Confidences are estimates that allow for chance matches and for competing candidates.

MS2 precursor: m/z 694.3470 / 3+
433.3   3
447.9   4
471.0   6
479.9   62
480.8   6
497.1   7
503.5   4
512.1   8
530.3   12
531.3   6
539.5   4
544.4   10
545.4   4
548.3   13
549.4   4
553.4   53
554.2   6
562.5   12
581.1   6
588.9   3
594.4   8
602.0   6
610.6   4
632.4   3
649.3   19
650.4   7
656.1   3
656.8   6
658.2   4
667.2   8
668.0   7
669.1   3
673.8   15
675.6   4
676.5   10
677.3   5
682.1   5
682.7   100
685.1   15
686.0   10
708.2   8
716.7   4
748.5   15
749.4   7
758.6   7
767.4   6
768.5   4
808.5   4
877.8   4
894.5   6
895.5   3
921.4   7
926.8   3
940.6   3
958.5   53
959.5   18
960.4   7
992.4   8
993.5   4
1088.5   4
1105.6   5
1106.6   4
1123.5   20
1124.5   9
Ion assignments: y4 433.3, y5 +D 548.3, y6 +T 649.3, y7 +V 748.5, y9 +PI 958.5, y9(2+) 479.9, b8 808.5, b9 +L 921.4, b10(2+) +T 512.1, b11 +T 1123.5, b11(2+) 562.5, b13(2+) +PI 667.2, b11-H2O(2+) 553.4, y10(2+) or y5-H2O 530.3, y5 13C 549.4, y6 13C 650.4, y7 13C 749.4, y9 13C 959.5, b11 13C 1124.5
Plausible peptides: {"DNVGHDAVLTTPIVTDNGSR": "almost certain"}
PTMs: none
Formula: C86H141N27O33
Precursor error: +0.3 ppm
Intensity explained: 49%
Cleavages seen: 8 of 19
Neutral mass: 2080.019 Da
Order taken from the database: D1-V8, P12-I13, N17-R20

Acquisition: The study's record names Bathymodiolus thermophilus and Bathymodiolus azoricus. Recorded for this sample: material: gill tissue. Cleaved with trypsin. Expect fragment mass errors of up to 0.5 m/z.